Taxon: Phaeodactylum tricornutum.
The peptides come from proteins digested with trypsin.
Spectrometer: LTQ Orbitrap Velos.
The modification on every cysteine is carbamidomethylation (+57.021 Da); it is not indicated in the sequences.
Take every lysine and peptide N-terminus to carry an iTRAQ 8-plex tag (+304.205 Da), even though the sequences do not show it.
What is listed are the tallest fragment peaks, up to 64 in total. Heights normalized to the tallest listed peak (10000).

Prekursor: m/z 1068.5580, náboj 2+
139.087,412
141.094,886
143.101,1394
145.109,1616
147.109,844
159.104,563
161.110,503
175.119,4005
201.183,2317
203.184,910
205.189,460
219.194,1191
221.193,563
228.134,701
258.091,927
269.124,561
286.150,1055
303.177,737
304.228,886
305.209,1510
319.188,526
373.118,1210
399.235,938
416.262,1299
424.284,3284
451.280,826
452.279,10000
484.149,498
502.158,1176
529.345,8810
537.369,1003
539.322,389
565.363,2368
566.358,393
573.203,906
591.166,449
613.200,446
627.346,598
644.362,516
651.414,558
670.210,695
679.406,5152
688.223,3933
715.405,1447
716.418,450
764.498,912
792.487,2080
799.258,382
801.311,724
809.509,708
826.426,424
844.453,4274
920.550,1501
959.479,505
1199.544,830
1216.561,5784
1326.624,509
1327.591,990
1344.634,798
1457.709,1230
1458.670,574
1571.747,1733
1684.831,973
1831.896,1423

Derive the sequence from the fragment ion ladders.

Neutral precursor mass: 2135.101 Da, from m/z 1068.5580 at charge 2+.

y ions: C-terminus first, starting mass water plus a proton (19.018):
y1 175.119: +156.101 = R
y2 303.177: +128.058 = Q
y3 416.262: +113.085 = L/I
y4 529.345: +113.083 = L/I
y 715.405: +186.060 = a mass that would fit W, or A + D, or E + G
y 844.453: +129.048 = E
y 959.479: +115.026 = D
y 1216.561: +257.082 = a mass that would fit C(+57.02) + P, or E + Q
y 1344.634: +128.073 = Q
y 1457.709: +113.075 = L/I
y 1571.747: +114.038 = N
y 1684.831: +113.084 = L/I
Intact peptide (MH+) less the final y ion: 451.28 = F with the terminal +304.21

b ladder as read from the N-terminus, with a proton (1.007) as the base:
b1 452.279: +451.272 = F with the terminal +304.21
b2 565.363: +113.084 = L/I
b3 679.406: +114.043 = N
b4 792.487: +113.081 = L/I
b5 920.550: +128.063 = Q

Together the steps give FLNLQ[gap 257.082]DE[gap 186.060]LLQR, with each open stretch written as its mass. Read L as L or I.

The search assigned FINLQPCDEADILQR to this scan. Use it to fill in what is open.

257.082: PC[Carbamidomethyl], 257.083 by calculation
186.060: AD, 186.064 by calculation
Calculated mass 2135.099 Da; observed 2135.101 Da.

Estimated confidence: high, 99%
Ions assigned:
175.119	y1
303.177	y2
416.262	y3
529.345	y4
715.405	y6
844.453	y7
959.479	y8
1216.561	y10
1344.634	y11
1457.709	y12
1571.747	y13
1684.831	y14
452.279	b1
565.363	b2
679.406	b3
792.487	b4
920.550	b5
286.150	y2-NH3
399.235	y3-NH3
627.346	y5-NH3
1199.544	y10-NH3
1326.624	y11-H2O
1327.591	y11-NH3
424.284	a1
537.369	a2
651.414	a3
764.498	a4
228.134	IN internal
258.091	PC internal
373.118	PCD internal
502.158	PCDE internal
688.223	PCDEAD internal